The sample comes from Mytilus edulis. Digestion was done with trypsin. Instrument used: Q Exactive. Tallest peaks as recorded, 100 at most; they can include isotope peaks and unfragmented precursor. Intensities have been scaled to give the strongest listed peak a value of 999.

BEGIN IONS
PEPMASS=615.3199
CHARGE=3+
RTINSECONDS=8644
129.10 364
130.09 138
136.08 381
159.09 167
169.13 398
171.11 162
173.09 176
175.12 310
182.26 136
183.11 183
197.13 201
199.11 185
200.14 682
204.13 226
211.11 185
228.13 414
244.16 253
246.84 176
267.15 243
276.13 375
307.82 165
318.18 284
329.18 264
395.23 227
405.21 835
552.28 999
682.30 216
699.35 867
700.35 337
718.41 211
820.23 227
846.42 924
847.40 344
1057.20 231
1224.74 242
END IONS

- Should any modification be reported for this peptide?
  No, nothing to report.

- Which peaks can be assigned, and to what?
  y2 = 204.13 | y3 = 318.18 | y4 = 405.21 | y5 = 552.28 | y6 = 699.35 | y7 = 846.42 | b2 = 228.13 | b3 = 329.18 | y1-H2O = 129.10 | y1-NH3 = 130.09 | b2-NH3 = 211.11 | a2 = 200.14 | PV-CO internal = 169.13 | TP-CO internal = 171.11 | PV internal = 197.13 | TP internal = 199.11 | FQ internal = 276.13 | PTPV internal = 395.23 | y6 M+1 = 700.35

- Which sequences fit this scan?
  {"NLTPTPVFQFFFSNGK": "99%"}

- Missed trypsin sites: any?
  No site was missed.

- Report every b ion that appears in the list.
  b2 and b3.